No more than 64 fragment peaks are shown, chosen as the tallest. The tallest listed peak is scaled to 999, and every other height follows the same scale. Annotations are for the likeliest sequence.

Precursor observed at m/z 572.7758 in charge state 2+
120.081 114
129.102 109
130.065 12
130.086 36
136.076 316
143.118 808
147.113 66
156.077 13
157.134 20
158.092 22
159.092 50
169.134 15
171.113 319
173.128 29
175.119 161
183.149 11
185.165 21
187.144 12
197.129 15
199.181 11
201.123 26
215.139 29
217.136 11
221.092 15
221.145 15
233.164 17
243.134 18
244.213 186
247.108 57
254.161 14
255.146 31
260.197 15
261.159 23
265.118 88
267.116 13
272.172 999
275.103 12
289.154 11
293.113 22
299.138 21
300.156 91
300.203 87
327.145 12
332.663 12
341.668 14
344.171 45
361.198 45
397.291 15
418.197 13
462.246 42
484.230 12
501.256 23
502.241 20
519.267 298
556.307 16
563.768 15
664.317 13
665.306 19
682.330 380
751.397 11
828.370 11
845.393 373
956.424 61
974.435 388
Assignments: {"y1": 175.119, "y2": 361.198, "y3": 462.246, "y4": 519.267, "y5": 682.330, "y5++": 341.668, "y6": 845.393, "y7": 974.435, "b2": 171.113, "b3": 300.156, "y1-NH3": 158.092, "y2-NH3": 344.171, "y4-H2O": 501.256, "y4-NH3": 502.241, "y5-H2O": 664.317, "y5-H2O++": 332.663, "y6-NH3": 828.370, "y7-H2O": 956.424, "a2": 143.118, "precursor-H2O++": 563.768, "int. IE-CO": 215.139, "int. YG": 221.092, "int. IE": 243.134, "int. EY-CO": 265.118, "int. EY-H2O": 275.103, "int. EY": 293.113, "imm(Y)": 136.076, "imm(W)": 159.092}
Best candidate: GIEYYGTWR
Estimated probability: 99%
Mass error: +1.9 ppm
Bond coverage: 7 of 8
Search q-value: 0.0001
Organism: Entamoeba histolytica
Precursor neutral mass: 1143.537 Da
Stretches of unproven order: G1-I2

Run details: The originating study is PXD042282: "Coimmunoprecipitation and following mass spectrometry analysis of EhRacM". The sample was obtained from Entamoeba histolytica HM-1:IMSS. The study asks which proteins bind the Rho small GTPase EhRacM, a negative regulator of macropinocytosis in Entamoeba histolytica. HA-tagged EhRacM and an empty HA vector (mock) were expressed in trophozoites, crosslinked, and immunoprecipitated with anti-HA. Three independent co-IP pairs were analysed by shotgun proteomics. The sample: strain: HM-1:IMSS; material: trophozoites; genotype: empty vector (pEhEx-HA mock); treatment: DSP crosslinking; medium: BIS medium; extract: anti-HA co-immunoprecipitation eluate. Peptides were generated by digestion with trypsin. The data come from Orbitrap Fusion Lumos.